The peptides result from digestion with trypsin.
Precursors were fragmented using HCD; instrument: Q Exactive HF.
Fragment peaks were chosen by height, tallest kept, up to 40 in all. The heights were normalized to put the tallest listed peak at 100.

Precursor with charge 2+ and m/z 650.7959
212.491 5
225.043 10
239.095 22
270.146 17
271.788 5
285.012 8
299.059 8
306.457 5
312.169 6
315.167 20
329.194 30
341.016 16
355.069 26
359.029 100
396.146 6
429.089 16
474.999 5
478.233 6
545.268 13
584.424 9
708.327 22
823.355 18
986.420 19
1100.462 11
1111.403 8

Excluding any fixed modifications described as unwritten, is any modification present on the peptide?
Yes. Modification list: lactylation on K1.

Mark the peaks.
329.19 (y3) | 545.27 (y5) | 708.33 (y6) | 823.36 (y7) | 986.42 (y8) | 1100.46 (y9) | 315.17 (b2) | 478.23 (b3) | 312.17 (y3-17)

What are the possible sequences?
K[+72.0211]NYDYSEPGR, very likely, 90%

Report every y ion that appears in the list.
y3, y5, y6, y7, y8 and y9.

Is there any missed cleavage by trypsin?
No site was missed.

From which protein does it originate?
Ubiquitin carboxyl-terminal hydrolase 15 (USP15, Q9Y4E8), residues 272 to 281.